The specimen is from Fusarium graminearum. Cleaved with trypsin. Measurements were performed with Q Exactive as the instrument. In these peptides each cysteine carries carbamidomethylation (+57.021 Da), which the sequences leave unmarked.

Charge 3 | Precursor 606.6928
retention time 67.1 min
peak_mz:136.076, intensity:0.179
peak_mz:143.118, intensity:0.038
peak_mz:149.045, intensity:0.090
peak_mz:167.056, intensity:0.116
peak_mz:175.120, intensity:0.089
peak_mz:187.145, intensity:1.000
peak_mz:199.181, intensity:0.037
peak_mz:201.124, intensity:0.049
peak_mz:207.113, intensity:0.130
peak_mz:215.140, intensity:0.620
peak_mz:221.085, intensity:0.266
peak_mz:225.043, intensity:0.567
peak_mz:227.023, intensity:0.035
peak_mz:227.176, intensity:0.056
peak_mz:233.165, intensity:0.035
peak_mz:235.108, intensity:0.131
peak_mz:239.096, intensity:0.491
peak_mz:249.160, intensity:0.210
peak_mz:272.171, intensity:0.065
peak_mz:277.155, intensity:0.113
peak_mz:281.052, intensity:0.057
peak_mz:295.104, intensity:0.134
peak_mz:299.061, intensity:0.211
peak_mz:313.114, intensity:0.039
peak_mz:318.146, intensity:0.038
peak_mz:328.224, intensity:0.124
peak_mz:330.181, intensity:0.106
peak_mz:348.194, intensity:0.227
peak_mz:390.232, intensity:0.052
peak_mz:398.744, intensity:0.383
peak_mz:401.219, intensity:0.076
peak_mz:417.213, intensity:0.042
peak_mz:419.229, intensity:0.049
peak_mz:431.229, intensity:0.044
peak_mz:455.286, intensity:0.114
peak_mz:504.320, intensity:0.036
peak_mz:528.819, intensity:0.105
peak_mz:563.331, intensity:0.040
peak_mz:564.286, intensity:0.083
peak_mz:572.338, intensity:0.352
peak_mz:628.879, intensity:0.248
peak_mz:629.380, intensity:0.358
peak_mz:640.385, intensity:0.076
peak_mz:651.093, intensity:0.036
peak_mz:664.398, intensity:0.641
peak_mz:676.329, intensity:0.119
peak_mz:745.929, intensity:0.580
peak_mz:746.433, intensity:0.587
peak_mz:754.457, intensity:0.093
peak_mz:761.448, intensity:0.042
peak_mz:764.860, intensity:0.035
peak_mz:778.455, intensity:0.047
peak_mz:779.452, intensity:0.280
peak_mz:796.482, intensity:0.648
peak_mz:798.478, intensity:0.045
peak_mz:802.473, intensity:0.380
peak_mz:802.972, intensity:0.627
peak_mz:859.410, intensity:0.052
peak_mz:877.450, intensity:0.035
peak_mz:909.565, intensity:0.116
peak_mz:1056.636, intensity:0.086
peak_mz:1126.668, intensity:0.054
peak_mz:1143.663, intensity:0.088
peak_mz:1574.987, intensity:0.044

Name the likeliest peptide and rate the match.
TLLYALSFLPASIRPR (99%)

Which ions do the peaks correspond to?
175.120 → y1
272.171 → y2
796.482 → y7
398.744 → y7(2+)
909.565 → y8
455.286 → y8(2+)
1056.636 → y9
528.819 → y9(2+)
1143.663 → y10
572.338 → y10(2+)
628.879 → y11(2+)
664.398 → y12(2+)
745.929 → y13(2+)
802.473 → y14(2+)
215.140 → b2
328.224 → b3
779.452 → y7-NH3
390.232 → y7-NH3(2+)
563.331 → y10-H2O(2+)
187.145 → a2
199.181 → int LL-CO
201.124 → int LS
207.113 → int YA-CO
227.176 → int LL
235.108 → int YA
249.160 → int LY-CO
277.155 → int LY
348.194 → int LYA
419.229 → int ALSF
136.076 → imm Y
629.380 → y11(2+) iso1
746.433 → y13(2+) iso1
802.972 → y14(2+) iso1

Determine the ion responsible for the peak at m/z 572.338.
The m/z 572.338 peak is y10(2+), meaning the last 10 residues (SFLPASIRPR), charge 2+.

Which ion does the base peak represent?
The m/z 187.145 peak is a2, meaning the first 2 residues (TL), charge 1+, minus CO.

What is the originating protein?
Uncharacterized protein (MDCFG202_LOCUS464494, A0A8H3K017, Gibberella zeae), residues 137 to 152 (shared; other genes: 1).